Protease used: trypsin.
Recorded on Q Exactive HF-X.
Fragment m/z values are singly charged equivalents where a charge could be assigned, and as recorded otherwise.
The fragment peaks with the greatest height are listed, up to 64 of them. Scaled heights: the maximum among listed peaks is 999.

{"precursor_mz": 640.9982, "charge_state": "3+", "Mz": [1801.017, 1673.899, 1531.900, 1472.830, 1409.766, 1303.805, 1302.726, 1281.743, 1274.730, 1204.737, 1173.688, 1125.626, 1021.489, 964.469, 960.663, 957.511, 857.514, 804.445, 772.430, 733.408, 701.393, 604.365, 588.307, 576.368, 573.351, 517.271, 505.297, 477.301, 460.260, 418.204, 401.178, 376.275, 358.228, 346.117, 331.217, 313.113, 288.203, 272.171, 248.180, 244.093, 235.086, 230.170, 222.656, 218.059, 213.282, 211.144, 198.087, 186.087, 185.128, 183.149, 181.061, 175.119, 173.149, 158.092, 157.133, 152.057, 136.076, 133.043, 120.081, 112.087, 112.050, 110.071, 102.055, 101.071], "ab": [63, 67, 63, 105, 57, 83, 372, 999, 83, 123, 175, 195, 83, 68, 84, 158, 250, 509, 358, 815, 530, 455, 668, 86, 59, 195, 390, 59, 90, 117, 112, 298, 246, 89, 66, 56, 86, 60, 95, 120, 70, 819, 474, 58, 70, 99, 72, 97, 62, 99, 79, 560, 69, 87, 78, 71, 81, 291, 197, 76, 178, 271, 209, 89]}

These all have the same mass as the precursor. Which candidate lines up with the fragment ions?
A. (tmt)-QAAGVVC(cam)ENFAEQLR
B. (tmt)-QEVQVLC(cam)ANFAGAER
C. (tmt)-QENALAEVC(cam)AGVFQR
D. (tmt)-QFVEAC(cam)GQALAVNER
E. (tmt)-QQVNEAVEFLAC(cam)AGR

Which one? D, (tmt)-QFVEAC(cam)GQALAVNER.

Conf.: 99%
Peak labels:
101.071 → immonium Q
102.055 → immonium E
112.087 → immonium R-NH3
120.081 → immonium F
133.043 → immonium C(cam)
157.133 → int AL-CO
158.092 → y1-NH3
175.119 → y1
185.128 → int AL
186.087 → int GQ
218.059 → int C(cam)G
230.170 → intact tag
244.093 → int NE
346.117 → int C(cam)GQ
358.228 → b1
401.178 → y3-NH3
418.204 → y3
477.301 → a2
505.297 → b2
517.271 → y4
576.368 → a3
588.307 → y5
604.365 → b3
701.393 → y6
733.408 → b4
772.430 → y7
804.445 → b5
957.511 → y9
964.469 → b6
1021.489 → b7